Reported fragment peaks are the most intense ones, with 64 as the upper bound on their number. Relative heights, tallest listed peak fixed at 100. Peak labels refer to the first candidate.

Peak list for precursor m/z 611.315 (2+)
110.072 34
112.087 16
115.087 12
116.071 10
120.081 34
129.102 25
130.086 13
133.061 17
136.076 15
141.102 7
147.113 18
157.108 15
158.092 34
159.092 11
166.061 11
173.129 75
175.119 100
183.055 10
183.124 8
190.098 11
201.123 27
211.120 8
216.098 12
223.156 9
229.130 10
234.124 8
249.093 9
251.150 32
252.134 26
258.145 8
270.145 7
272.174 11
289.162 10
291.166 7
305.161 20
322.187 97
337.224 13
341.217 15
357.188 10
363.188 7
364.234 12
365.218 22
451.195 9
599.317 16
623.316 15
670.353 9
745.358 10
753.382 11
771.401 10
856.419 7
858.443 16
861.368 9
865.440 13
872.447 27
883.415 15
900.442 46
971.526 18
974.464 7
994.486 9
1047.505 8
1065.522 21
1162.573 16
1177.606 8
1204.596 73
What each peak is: 175.119: y1; 322.187: y2; 623.316: y5; 865.440: y7; 994.486: y8; 1065.522: y9; 357.188: b3; 599.317: b5; 670.353: b6; 771.401: b7; 900.442: b8; 1047.505: b9; 157.108: y1-H2O; 158.092: y1-NH3; 305.161: y2-NH3; 211.120: b2-NH3; 883.415: b8-NH3; 872.447: a8; 112.087: imm R-NH3; 120.081: imm F
Proposed sequence: RAELEATEFR
Assignment confidence: 99%
Alternatives: nothing close
Mods: none
Monoisotopic mass: 1220.6149 Da
Matched intensity: 43%
Cleavages seen: 8 of 9
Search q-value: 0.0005
Precursor neutral mass: 1220.615 Da
Residues whose order the peaks leave open: L4-E5

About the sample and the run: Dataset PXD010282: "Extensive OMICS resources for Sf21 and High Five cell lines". Organisms in this study: Spodoptera frugiperda and Trichoplusia ni. The sample: strain: Sf21; material: cells; extract: tryptic peptides, high pH reversed-phase prefractionated; method: MaxQuant Andromeda peak list, HCD FTMS. The peptides come from proteins digested with trypsin. Note that fragments of known charge are reported as if singly charged.